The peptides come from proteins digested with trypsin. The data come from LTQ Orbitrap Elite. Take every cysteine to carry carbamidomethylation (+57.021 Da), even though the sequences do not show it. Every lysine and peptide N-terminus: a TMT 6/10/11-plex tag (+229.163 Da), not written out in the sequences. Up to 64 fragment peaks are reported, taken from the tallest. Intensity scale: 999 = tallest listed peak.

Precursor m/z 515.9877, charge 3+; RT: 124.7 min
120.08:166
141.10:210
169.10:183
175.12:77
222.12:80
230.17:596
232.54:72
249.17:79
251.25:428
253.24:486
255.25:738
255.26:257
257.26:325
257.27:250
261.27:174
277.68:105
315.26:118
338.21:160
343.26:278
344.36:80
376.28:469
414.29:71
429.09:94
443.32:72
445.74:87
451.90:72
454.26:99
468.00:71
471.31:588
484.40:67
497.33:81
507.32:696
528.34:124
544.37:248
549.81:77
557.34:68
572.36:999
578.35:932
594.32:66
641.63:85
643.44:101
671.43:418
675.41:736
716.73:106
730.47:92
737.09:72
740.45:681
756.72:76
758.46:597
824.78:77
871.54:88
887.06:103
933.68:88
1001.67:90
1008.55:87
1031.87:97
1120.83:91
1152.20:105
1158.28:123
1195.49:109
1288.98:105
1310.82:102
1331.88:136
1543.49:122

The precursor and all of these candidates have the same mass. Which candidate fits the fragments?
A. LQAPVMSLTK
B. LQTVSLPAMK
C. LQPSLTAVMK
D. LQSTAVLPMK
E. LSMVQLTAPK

B
Per candidate, the matched b and y ions number 3 for A, 11 for B, 4 for C, 4 for D and 3 for E.

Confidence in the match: 0.99
Fragment assignments:
PA-CO internal 141.10
PA internal 169.10
tag ion 230.17
a1 315.26
y4^2 338.21
b1 343.26
y1 376.28
a2 443.32
b2 471.31
y2 507.32
a3 544.37
b3 572.36
y3 578.35
a4 643.44
b4 671.43
y4 675.41
a5 730.47
b5-H2O 740.45
b5 758.46
b6 871.54